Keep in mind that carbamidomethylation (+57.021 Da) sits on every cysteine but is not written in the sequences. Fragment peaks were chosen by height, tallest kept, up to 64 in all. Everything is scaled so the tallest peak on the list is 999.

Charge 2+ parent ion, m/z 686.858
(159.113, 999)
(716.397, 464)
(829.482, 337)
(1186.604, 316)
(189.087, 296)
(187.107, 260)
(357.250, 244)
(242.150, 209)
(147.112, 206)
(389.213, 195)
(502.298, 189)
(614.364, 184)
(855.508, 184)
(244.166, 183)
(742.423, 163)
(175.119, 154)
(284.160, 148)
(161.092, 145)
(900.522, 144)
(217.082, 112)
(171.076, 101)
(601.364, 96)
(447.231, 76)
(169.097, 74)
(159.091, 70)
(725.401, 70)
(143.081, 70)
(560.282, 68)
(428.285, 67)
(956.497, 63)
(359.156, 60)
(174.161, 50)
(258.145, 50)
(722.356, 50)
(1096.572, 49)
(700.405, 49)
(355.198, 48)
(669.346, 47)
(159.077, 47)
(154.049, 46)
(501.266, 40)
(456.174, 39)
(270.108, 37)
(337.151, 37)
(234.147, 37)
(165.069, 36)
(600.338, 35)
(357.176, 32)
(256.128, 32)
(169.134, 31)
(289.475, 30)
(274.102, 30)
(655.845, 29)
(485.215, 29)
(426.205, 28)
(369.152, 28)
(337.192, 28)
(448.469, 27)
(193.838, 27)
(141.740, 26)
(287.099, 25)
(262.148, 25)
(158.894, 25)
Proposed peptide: SVGDNAIDVLNQK
Probability: 99%
Mods: none | Share of listed intensity explained: 49% | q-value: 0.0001 | Order not shown by the fragments: S1-V2, G3-D4, N11-Q12
Identified fragments: y1 147.112, a2 159.113, b2-H2O 169.097, b2 187.107, y2-NH3 258.145, internal GDN 287.099, b4 359.156, y3 389.213, b5-NH3 456.174, y4 502.298, y5 601.364, y6 716.397, y7 829.482, y8 900.522, y11 1186.604

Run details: The biological material was derived from Caenorhabditis elegans. Sample details: material: whole worm lysate, RNA bait pulldown; time: gravid adult; medium: NGM plates with E. coli HB101. Protease for the digest: trypsin. Acquisition was done on Q Exactive. Charge deconvolution was applied to those fragments whose charge was readable.